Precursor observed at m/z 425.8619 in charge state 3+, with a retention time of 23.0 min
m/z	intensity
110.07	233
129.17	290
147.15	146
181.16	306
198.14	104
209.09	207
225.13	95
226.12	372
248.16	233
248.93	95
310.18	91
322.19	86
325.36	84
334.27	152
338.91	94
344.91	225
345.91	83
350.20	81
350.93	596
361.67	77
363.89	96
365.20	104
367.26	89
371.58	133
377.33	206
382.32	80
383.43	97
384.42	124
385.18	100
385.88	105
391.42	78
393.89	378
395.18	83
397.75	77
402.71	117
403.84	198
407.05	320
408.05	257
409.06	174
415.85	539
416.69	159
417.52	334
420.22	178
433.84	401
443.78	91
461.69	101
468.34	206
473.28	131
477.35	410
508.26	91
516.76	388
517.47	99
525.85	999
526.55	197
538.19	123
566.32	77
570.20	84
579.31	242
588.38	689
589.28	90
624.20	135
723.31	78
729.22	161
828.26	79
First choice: (-17.03)-QNPSHTDQHTK (0.99)
Formula: C52H78N18O20 | Precursor error: -0.1 ppm | Matched intensity: 32% | Bonds covered: 7 of 10 | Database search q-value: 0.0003 | Measured neutral mass: 1274.564 Da | Order taken from the database: Q1-N2, T6-D7, Q8-H9
Annotation: 147.15 y1, 248.16 y2, 729.22 y6, 365.20 y6 2+, 433.84 y7 2+, 477.35 y8 2+, 525.85 y9 2+, 350.93 y9 3+, 226.12 b2, 382.32 b7 2+, 209.09 b2-NH3, 198.14 a2, 110.07 imm(H)

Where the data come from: Proteolytic enzyme: trypsin. Fragmentation used: HCD. Fragments were measured at unit resolution, so match them within 0.5 m/z.